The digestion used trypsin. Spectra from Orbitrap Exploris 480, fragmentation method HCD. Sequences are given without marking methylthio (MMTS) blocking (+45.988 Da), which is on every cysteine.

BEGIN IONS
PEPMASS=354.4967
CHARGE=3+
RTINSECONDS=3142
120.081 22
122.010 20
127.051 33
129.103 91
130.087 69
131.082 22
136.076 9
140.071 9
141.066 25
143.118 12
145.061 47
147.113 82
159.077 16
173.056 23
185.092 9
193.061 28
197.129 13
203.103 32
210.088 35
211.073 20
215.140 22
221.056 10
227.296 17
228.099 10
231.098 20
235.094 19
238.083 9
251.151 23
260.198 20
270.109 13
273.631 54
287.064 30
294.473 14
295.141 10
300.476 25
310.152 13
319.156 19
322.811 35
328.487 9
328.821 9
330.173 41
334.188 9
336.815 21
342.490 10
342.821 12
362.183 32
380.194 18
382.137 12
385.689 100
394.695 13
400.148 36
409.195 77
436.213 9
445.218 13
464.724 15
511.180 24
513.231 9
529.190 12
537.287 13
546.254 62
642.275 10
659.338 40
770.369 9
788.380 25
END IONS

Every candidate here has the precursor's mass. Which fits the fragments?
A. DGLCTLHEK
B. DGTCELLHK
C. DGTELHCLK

The peptide is DGTELHCLK (C).

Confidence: 0.99
Annotated peaks:
385.689: y6-H2O++
129.103: y1-H2O+
147.113: y1+
409.195: y3+
130.087: y1-NH3+
546.254: y4+
273.631: y4++
145.061: a2+
330.173: y5++
659.338: y5+
400.148: internal-LHC
203.103: internal-TE-CO
362.183: internal-ELH-H2O
287.064: internal-HC
788.380: y6+
141.066: internal-GT-H2O
173.056: b2+
251.151: internal-LH
131.082: internal-GT-CO
260.198: y2+
231.098: internal-TE
380.194: internal-ELH
159.077: internal-GT
464.724: y8-H2O++
445.218: y7++
394.695: y6++
529.190: internal-ELHC
436.213: y7-H2O++
513.231: internal-LHCL
770.369: y6-H2O+